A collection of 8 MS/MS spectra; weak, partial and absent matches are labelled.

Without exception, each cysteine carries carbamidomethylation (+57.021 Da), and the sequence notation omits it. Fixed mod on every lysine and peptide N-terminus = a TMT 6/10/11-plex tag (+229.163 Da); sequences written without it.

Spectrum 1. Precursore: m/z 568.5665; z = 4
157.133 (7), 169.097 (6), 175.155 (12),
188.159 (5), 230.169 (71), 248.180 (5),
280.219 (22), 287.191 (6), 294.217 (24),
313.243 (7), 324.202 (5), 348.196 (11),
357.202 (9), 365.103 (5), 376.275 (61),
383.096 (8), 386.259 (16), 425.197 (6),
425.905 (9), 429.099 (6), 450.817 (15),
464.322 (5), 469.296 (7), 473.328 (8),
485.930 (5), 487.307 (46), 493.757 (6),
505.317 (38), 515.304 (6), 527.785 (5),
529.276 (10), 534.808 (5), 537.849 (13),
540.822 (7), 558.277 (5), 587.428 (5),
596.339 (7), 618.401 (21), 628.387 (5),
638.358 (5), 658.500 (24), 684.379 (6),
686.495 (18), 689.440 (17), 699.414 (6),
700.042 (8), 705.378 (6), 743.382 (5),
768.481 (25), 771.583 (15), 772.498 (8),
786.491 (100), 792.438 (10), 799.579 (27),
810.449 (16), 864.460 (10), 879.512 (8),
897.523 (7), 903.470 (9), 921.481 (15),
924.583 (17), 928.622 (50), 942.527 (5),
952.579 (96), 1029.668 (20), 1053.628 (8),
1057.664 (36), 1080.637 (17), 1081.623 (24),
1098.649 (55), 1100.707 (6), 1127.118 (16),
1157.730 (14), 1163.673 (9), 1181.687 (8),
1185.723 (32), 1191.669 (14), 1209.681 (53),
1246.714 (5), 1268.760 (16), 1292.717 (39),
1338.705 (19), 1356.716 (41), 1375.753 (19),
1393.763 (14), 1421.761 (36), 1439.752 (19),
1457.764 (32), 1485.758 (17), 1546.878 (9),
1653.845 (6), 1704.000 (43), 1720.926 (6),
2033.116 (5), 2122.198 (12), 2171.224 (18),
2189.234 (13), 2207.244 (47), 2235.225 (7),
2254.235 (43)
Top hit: KVIEEQM[+15.9949]EPALEK with an aluminium ion in place of three protons (+23.958 Da) (unlocalised) (prob. 0.90)
Protein: Leucine-rich PPR motif-containing protein, mitochondrial (Lrpprc, Q6PB66)
Residues: 1222-1234
Protein's organism: Mus musculus
Annotated peaks:
376.275	y1
505.317	y2
618.401	y3
689.440	y4
786.491	y5
587.428	b1
294.217	b1++
686.495	b2
799.579	b3
952.579	b4
1081.623	b5
1209.681	b6
1356.716	b7
1485.758	b8
743.382	b8++
1653.845	b10
487.307	y2-H2O
768.481	y5-H2O
897.523	y6-H2O
1191.669	b6-H2O
596.339	b6-H2O++
1292.717	b7-CH4SO
1338.705	b7-H2O
1421.761	b8-CH4SO
658.500	a2
771.583	a3
924.583	a4
1053.628	a5
1181.687	a6
1457.764	a8
230.169	cleaved tag

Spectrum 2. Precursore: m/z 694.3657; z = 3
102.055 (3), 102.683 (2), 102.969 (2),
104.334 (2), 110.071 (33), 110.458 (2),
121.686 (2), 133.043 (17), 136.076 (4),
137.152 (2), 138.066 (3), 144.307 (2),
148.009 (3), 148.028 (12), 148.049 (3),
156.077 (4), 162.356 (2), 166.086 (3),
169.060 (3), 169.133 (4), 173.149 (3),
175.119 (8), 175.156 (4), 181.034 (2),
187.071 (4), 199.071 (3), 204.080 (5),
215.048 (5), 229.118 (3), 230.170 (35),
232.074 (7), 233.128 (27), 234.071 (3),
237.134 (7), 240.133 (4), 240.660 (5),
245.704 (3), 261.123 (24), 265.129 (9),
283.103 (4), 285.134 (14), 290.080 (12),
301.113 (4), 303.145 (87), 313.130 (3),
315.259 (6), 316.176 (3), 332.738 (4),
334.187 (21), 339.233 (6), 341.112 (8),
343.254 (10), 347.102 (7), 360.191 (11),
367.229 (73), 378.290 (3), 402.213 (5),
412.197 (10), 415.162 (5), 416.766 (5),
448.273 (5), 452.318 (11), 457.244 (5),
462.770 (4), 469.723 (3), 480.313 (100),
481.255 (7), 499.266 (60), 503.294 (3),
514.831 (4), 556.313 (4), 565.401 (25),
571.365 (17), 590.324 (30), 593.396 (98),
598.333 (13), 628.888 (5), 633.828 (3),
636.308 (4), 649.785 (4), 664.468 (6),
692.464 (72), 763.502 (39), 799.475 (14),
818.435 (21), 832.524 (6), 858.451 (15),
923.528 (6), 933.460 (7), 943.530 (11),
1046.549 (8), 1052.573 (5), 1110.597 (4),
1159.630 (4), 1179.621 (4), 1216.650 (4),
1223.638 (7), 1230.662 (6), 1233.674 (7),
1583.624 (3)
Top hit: HIIVACEGNPYVPVHF (prob. 0.99)
Explained intensity: 73%
Annotated peaks:
166.086	y1
303.145	y2
402.213	y3
499.266	y4
598.333	y5
858.451	y7
367.229	b1
480.313	b2
240.660	b2++
593.396	b3
692.464	b4
763.502	b5
923.528	b6
1052.573	b7
1223.638	b9
285.134	y2-H2O
481.255	y4-H2O
339.233	a1
452.318	a2
565.401	a3
664.468	a4
169.060	int. EG-H2O
187.071	int. EG
204.080	int. AC-CO
232.074	int. AC
233.128	int. PY-CO
237.134	int. VH
261.123	int. PY
283.103	int. EGN-H2O
290.080	int. CE
301.113	int. EGN
334.187	int. PVH
347.102	int. CEG
360.191	int. PYV
457.244	int. PYVP
556.313	int. PYVPV
102.055	imm(E)
110.071	imm(H)
133.043	imm(C(cam))
136.076	imm(Y)
230.170	cleaved tag

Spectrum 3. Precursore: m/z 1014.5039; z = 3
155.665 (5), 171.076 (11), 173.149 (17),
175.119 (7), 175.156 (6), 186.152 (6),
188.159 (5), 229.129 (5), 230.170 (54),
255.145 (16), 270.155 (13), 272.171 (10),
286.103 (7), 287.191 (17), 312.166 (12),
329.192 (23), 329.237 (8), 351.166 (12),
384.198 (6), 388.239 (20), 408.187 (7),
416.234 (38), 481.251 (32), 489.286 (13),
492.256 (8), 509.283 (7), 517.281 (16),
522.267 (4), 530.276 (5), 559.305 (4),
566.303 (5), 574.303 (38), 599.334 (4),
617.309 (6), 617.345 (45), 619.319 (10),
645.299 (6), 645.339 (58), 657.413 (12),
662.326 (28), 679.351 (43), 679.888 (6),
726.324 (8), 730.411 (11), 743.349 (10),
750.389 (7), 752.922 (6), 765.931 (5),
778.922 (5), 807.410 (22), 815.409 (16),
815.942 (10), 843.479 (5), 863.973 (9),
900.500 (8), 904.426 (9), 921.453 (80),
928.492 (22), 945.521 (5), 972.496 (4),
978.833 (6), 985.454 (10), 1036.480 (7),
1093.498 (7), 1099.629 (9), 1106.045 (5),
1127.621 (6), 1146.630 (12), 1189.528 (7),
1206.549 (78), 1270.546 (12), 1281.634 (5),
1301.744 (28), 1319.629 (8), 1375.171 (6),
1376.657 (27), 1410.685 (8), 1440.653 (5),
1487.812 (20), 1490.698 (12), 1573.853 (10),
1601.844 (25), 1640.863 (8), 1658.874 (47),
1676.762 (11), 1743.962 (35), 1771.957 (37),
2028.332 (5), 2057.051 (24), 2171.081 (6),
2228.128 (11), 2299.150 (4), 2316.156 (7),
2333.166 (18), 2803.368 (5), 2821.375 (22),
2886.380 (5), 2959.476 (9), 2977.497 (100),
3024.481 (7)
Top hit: no confident match

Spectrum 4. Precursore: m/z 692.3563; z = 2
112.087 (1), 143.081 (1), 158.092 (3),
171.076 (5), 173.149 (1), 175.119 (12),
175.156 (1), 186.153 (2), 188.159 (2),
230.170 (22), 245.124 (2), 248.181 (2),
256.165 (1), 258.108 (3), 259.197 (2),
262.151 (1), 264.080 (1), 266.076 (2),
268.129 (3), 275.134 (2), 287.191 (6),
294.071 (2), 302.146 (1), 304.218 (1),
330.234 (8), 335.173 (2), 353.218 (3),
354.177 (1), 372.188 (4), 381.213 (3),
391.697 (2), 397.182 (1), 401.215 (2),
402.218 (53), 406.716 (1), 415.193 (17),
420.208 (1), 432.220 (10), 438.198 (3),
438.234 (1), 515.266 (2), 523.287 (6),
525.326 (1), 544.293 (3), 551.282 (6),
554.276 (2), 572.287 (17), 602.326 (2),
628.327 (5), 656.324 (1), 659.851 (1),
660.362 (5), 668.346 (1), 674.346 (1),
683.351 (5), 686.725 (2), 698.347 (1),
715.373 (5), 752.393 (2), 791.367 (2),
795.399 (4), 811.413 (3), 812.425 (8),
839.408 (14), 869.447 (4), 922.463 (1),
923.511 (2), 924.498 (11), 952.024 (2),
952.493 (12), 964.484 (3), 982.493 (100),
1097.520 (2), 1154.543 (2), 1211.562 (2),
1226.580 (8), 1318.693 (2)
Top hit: GDP[+15.9949]GPP[+15.9949]GLP[+15.9949]GSR (prob. 0.75)
Annotated peaks:
175.119	y1
262.151	y2
432.220	y4
602.326	y6
715.373	y7
812.425	y8
406.716	y8++
869.447	y9
982.493	y10
1097.520	y11
287.191	b1
402.218	b2
515.266	b3
572.287	b4
839.408	b7
952.493	b8
158.092	y1-NH3
245.124	y2-NH3
302.146	y3-NH3
415.193	y4-NH3
698.347	y7-NH3
795.399	y8-NH3
964.484	y10-H2O
554.276	b4-H2O
259.197	a1
544.293	a4
811.413	a7
924.498	a8
683.351	parent-H2O++
143.081	int. P[+15.9949]G-CO
171.076	int. P[+15.9949]G
258.108	int. P[+15.9949]GS
268.129	int. P[+15.9949]GP
381.213	int. PP[+15.9949]GL
438.198	int. P[+15.9949]GPP[+15.9949]G
551.282	int. P[+15.9949]GPP[+15.9949]GL
112.087	imm(R-NH3)
230.170	cleaved tag

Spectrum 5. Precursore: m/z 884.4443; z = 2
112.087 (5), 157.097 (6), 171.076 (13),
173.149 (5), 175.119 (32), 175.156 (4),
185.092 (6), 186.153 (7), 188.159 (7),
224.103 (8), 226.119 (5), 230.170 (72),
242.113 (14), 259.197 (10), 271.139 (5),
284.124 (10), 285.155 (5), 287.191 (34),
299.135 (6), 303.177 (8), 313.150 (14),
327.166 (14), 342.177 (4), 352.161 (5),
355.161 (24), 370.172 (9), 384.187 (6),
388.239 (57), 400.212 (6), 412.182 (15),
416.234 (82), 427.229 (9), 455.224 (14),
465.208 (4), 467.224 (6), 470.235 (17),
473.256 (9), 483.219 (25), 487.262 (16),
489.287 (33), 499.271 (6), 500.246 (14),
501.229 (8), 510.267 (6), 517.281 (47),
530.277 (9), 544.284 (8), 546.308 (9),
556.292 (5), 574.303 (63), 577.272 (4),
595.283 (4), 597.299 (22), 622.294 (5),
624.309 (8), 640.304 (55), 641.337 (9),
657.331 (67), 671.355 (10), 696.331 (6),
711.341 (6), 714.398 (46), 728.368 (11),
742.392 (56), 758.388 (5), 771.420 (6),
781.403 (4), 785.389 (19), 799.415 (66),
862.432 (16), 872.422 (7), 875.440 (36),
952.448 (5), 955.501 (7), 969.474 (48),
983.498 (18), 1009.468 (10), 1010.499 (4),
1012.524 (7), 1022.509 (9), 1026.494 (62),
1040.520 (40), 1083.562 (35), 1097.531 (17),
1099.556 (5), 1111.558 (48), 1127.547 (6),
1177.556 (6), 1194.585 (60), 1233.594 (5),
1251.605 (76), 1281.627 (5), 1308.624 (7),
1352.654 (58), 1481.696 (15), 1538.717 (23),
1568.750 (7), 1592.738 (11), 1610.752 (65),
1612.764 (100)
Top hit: GETGPAGPSGAP[+15.9949]GP[+15.9949]AGAR (prob. 0.75)
Annotated peaks:
175.119	y1
303.177	y3
487.262	y5
544.284	y6
657.331	y7
728.368	y8
785.389	y9
872.422	y10
969.474	y11
1026.494	y12
1097.531	y13
1194.585	y14
1251.605	y15
1352.654	y16
1481.696	y17
287.191	b1
416.234	b2
517.281	b3
574.303	b4
671.355	b5
742.392	b6
799.415	b7
983.498	b9
1040.520	b10
1111.558	b11
1281.627	b13
470.235	y5-NH3
640.304	y7-NH3
711.341	y8-NH3
952.448	y11-NH3
1009.468	y12-NH3
1177.556	y14-NH3
1233.594	y15-H2O
499.271	b3-H2O
556.292	b4-H2O
781.403	b7-H2O
1022.509	b10-H2O
259.197	a1
388.239	a2
489.287	a3
546.308	a4
714.398	a6
771.420	a7
955.501	a9
1012.524	a10
1083.562	a11
875.440	parent-H2O++
157.097	int. PS-CO
171.076	int. P[+15.9949]G
185.092	int. PS
224.103	int. GPS-H2O
226.119	int. GPA
242.113	int. GPS
284.124	int. P[+15.9949]GP[+15.9949]
299.135	int. GPSG
313.150	int. AGPS
327.166	int. TGPA
355.161	int. AP[+15.9949]GP[+15.9949]
412.182	int. P[+15.9949]GP[+15.9949]AG
467.224	int. PAGPSG
483.219	int. PSGAP[+15.9949]G
112.087	imm(R-NH3)
230.170	cleaved tag

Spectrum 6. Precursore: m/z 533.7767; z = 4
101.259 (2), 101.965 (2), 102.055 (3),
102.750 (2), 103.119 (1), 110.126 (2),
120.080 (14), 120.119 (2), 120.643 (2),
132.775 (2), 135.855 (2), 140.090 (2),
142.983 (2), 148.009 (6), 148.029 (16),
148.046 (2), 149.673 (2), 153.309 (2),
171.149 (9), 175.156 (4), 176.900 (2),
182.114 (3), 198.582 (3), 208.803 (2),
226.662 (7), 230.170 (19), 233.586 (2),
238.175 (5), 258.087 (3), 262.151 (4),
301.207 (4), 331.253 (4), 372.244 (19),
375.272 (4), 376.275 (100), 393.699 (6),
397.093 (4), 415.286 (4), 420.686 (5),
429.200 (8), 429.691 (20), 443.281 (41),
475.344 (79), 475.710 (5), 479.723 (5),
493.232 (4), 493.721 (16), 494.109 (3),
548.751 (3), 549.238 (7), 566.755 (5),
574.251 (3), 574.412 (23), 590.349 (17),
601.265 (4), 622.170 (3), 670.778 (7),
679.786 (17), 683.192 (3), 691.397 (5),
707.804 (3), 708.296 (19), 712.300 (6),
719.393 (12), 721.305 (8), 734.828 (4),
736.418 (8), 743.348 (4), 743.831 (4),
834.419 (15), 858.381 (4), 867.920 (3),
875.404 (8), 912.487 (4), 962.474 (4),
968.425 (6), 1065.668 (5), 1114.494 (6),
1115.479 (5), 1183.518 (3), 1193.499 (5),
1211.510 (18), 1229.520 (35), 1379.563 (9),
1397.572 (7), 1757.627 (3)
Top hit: AAAFEDQENETVVVK with an aluminium ion in place of three protons (+23.958 Da) (unlocalised) (prob. 0.90)
Protein: Talin-1 (Tln1, P26039)
Residues: 2477-2491
Protein's organism: Mus musculus
Annotated peaks:
376.275	y1
475.344	y2
238.175	y2++
574.412	y3
301.207	b1
372.244	b2
443.281	b3
590.349	b4
719.393	b5
858.381	b6
1115.479	b8
1229.520	b9
968.425	b7-H2O
1211.510	b9-H2O
415.286	a3
691.397	a5
397.093	int. ED[+23.9581]Q
102.055	imm(E)
120.080	imm(F)
230.170	cleaved tag

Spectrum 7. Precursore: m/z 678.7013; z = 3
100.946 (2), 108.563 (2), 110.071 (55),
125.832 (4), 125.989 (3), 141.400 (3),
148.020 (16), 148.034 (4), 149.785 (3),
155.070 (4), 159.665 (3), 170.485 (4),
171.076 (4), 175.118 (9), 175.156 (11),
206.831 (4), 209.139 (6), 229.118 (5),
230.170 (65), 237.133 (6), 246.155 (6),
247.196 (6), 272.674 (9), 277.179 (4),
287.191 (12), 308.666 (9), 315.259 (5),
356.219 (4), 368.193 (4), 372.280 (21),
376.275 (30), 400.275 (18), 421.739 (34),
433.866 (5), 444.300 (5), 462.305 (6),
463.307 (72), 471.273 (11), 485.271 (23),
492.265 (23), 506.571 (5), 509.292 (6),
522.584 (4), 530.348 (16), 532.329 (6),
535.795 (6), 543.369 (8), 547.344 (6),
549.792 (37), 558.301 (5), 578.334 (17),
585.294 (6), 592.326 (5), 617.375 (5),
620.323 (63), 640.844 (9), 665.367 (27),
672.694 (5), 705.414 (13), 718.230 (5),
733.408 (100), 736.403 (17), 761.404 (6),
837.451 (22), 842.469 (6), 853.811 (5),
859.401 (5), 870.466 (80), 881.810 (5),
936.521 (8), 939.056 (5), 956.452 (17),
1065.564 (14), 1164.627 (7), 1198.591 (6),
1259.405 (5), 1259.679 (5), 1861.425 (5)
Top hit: FDQLHVEVTASN[+0.9840]SK (prob. 0.99)
Explained intensity: 65%
Protein: Inter-alpha-trypsin inhibitor heavy chain H5 (Itih5, Q8BJD1)
Residues: 523-536
Protein's organism: Mus musculus
Annotated peaks:
376.275	y1
463.307	y2
578.334	y3
665.367	y4
736.403	y5
837.451	y6
936.521	y7
1065.564	y8
1164.627	y9
492.265	b2
620.323	b3
733.408	b4
870.466	b5
485.271	b6++
549.792	b7++
640.844	b9-H2O++
592.326	a3
705.414	a4
842.469	a5
672.694	parent-H2O+++
209.139	int. HV-CO
229.118	int. VE
237.133	int. HV
110.071	imm(H)
230.170	cleaved tag

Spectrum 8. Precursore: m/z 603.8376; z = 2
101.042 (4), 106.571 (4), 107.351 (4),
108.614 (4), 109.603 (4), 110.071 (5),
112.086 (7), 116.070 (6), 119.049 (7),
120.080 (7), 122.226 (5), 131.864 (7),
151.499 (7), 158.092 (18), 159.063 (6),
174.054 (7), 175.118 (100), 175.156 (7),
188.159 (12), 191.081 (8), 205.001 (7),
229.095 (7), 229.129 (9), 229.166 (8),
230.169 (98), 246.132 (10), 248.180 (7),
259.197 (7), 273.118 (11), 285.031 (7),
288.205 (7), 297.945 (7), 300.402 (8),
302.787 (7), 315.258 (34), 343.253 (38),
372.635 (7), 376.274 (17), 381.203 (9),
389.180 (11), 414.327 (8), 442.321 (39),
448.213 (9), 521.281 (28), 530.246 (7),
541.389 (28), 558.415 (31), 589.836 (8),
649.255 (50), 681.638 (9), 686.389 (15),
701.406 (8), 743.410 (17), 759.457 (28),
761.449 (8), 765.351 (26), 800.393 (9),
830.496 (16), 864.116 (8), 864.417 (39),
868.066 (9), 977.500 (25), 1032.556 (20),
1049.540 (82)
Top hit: LVVW[+31.9898]ASDR (prob. 0.90)
Explained intensity: 54%
Protein: Methylcrotonoyl-CoA carboxylase subunit alpha, mitochondrial (Mccc1, Q99MR8)
Residues: 433-440
Protein's organism: Mus musculus
Annotated peaks:
175.118	y1
448.213	y4
765.351	y6
864.417	y7
343.253	b1
442.321	b2
541.389	b3
759.457	b4
830.496	b5
1032.556	b7
158.092	y1-NH3
273.118	y2-NH3
649.255	y5-NH3
315.258	a1
414.327	a2
389.180	int. VW[+31.9898]A
112.086	imm(R-NH3)
230.169	cleaved tag

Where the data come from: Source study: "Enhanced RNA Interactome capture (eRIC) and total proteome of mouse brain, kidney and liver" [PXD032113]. Taxon: Mus musculus. Proteins were subjected to digestion with trypsin. The instrument was Orbitrap Fusion Lumos.